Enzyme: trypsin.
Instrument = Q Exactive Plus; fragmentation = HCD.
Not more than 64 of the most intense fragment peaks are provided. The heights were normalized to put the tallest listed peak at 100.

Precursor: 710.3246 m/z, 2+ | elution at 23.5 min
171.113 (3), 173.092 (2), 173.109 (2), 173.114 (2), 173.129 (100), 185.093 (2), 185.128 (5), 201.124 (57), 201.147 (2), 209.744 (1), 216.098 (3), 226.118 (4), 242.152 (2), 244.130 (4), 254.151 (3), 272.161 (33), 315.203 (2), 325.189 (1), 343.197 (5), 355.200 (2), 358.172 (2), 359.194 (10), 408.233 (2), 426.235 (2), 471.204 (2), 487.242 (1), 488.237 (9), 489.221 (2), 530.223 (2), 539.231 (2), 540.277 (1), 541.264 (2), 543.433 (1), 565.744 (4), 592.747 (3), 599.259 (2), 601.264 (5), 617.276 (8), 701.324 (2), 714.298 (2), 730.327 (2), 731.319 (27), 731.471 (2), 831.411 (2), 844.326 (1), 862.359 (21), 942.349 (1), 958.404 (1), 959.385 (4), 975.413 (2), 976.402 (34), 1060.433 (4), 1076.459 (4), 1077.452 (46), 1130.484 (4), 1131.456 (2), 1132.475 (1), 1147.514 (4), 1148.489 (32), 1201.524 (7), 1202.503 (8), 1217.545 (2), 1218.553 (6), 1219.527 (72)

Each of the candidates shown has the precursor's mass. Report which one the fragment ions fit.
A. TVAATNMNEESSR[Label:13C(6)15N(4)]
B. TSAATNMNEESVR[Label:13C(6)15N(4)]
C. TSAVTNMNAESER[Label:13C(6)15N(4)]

A. b and y ions matched in the spectrum: 14 for A, 1 for B and 3 for C.

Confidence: near certain
Peak identities: 173.13: a2 | 1219.53: y11 | 201.12: b2 | 1077.45: y9 | 976.40: y8 | 272.16: b3 | 1148.49: b11 | 731.32: y6 | 862.36: y7 | 359.19: y3 | 488.24: y4 | 1202.50: y11-NH3 | 617.28: y5 | 1201.52: y11-H2O | 601.26: y11-H2O^2 | 343.20: b4 | 185.13: y1 | 1130.48: b11-H2O | 244.13: internal AAT | 565.74: y10-H2O^2 | 959.39: y8-NH3 | 226.12: internal AAT-H2O | 1060.43: y9-NH3 | 216.10: internal TN | 254.15: b3-H2O | 171.11: internal VA | 701.32: p-H2O^2 | 173.09: internal AT | 530.22: y9-H2O^2 | 1131.46: b11-NH3 | 315.20: a4 | 714.30: y6-NH3 | 539.23: y9^2 | 242.15: internal VAA | 358.17: internal AATN | 426.24: b5-H2O | 541.26: b6-NH3 | 471.20: y4-NH3 | 540.28: b6-H2O | 325.19: b4-H2O